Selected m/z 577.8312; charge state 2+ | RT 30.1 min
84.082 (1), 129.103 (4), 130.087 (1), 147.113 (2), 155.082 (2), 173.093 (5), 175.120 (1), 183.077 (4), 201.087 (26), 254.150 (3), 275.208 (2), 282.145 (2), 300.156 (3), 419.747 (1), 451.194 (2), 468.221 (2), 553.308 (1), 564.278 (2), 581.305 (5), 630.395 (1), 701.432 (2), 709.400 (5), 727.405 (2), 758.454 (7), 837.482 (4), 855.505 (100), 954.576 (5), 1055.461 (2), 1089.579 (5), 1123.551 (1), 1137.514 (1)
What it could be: {"EAVPGANGAIKK": 0.99}
Modified residues: none
Molecular formula: C50H87N15O16
Share of listed intensity explained: 84%
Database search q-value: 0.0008
Source protein: SHC-transforming protein 4 (SHC4, Q6S5L8)
Position in protein: 227-238
Order not shown by the fragments: E1-A2, N7-I10
Fragment ions: 855.505: y(9), 201.087: b(2), 758.454: y(8), 954.576: y(10), 173.093: a(2), 129.103: y(1)-H2O, 183.077: b(2)-H2O, 254.150: int VPG, 300.156: b(3), 468.221: int PGANGA, 147.113: y(1), 155.082: int PG, 282.145: b(3)-H2O, 701.432: y(7), 275.208: y(2), 630.395: y(6), 84.082: immonium K-NH3, 130.087: y(1)-NH3, 419.747: y(9)-NH3^2+

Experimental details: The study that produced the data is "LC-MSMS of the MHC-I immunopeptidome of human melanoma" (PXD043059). Sampled organism(s): Homo sapiens. Sample details: extract: MHC class I immunoprecipitated peptides. The experiment did not involve protease digestion of the sample. Spectrometer: orbitrap.